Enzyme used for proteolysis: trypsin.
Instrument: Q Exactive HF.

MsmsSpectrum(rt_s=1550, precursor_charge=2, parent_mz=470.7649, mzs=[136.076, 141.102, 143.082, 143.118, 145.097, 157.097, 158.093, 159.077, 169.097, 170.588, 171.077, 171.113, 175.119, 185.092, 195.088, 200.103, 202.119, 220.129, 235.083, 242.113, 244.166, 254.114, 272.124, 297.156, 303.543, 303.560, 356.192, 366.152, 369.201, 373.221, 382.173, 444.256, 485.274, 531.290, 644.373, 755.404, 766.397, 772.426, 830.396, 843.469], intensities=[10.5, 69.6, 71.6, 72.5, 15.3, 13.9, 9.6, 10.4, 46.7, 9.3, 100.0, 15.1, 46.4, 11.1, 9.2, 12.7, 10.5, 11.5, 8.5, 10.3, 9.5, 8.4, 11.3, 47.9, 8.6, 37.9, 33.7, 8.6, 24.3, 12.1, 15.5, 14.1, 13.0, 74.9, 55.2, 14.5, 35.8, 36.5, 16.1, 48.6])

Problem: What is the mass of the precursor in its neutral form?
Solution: In daltons, 939.515, from (m/z − 1.00728) × 2.

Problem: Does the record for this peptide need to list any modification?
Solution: No reportable modification.

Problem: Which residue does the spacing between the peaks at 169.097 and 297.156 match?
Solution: The two peaks differ by 128.059; this matches glutamine (Q), residue mass 128.059.

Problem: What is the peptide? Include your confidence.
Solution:
- PAQLSAPTR	99%

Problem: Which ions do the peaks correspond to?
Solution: 141.10 a2, 158.09 y1-NH3, 159.08 SA internal, 169.10 b2, 175.12 y1, 200.10 AQ internal, 297.16 b3, 356.19 y3-NH3, 373.22 y3, 444.26 y4, 531.29 y5, 644.37 y6, 755.40 y7-NH3, 772.43 y7, 843.47 y8